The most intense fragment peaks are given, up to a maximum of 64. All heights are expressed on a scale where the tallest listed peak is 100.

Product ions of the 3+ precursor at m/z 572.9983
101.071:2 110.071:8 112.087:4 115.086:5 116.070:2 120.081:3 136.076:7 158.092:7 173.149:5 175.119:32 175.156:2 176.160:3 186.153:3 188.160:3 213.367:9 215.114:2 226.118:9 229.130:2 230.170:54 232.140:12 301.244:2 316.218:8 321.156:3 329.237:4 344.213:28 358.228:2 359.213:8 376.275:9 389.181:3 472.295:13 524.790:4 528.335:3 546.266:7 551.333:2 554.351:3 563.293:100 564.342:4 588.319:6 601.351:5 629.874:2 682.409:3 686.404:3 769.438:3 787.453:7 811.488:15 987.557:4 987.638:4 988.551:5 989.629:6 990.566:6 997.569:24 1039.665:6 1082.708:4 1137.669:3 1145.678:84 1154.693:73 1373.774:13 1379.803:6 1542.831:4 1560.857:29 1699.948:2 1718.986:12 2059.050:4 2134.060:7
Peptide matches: {"[+229.1629]-NPLQK[+229.1629]DPQYR": 0.99}
Elemental formula: C71[13C]8H127N19[15N]2O21 | Precursor error: +0.4 ppm | Intensity explained: 54% | Bond coverage: 7 of 9 | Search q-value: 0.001 | Source protein: Protein phosphatase 1 regulatory subunit 7 (PPP1R7, Q15435) | Residues: 331-340 | Taxon: Homo sapiens | Observed mass: 1715.973 Da | Order not shown by the fragments: P2-L3, P7-Q8
Interpreted peaks: y1 = 175.119, y4 = 563.293, y9 = 1373.774, b1 = 344.213, b3 = 554.351, b4 = 682.409, b5 = 1039.665, b6 = 1154.693, b8 = 1379.803, y1-NH3 = 158.092, y2-NH3 = 321.156, y4-NH3 = 546.266, b6-NH3 = 1137.669, a1 = 316.218, int PQ = 226.118, int PQY = 389.181, int QK[+229.1629]D = 601.351, int PLQK[+229.1629]D = 811.488, imm(Q) = 101.071, imm(R-NH3) = 112.087, imm(Y) = 136.076, cleaved tag = 230.170

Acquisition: The sample was taken from Homo sapiens. Recorded for this sample: material: esophageal biopsy; multiplexed: Barrett's esophagus, paired adjacent normal and non-Barrett's control biopsies. Digestion of the proteins employed trypsin. Acquired on Q Exactive HF-X. The peak lists were processed by MaxQuant, which moves fragments of known charge to their 1+ m/z.